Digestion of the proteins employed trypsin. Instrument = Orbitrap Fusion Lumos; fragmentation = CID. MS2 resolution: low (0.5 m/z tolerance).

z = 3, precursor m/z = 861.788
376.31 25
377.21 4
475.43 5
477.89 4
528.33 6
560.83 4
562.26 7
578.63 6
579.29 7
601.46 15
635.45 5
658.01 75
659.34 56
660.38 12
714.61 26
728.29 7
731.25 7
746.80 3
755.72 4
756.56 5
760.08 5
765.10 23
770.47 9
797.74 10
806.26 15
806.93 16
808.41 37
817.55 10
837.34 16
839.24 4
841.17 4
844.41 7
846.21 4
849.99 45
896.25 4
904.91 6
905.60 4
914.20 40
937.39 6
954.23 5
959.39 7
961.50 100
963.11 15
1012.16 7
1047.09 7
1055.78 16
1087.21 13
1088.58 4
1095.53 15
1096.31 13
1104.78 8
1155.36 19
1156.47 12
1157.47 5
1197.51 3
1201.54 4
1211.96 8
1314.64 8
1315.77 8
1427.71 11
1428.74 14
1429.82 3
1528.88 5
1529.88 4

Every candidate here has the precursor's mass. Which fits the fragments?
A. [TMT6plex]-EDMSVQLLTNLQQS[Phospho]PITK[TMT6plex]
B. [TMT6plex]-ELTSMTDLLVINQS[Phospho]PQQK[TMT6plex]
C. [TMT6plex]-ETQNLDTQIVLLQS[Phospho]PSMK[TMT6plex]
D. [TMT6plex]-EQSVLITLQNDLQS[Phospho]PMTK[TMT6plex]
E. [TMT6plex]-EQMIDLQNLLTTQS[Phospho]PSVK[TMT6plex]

(E)
Totals of matched b and y ions: 2 for A, 4 for B, 1 for C, 1 for D and 19 for E.

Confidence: 0.95
Annotation: 376.31 is y(1), 377.21 is y(1) 13C, 475.43 is y(2), 477.89 is y(6)++, 528.33 is y(7)++, 562.26 is y(3), 635.45 is y(9)++, 658.01 is b(9)++, 659.34 is y(4), 660.38 is y(4) 13C, 714.61 is b(10)++, 728.29 is y(5)-H3PO4, 731.25 is b(4), 765.10 is b(11)++, 808.41 is y(5)-H2O, 846.21 is b(5), 914.20 is b(14)-H3PO4++, 937.39 is y(6)-NH3, 959.39 is b(6), 963.11 is b(14)++, 1055.78 is b(17)-H3PO4++, 1095.53 is b(17)-H2O++, 1104.78 is b(17)++ or y(17)-NH3++, 1201.54 is b(8), 1314.64 is b(9), 1315.77 is b(9) 13C, 1427.71 is b(10), 1528.88 is b(11), 1529.88 is b(11) 13C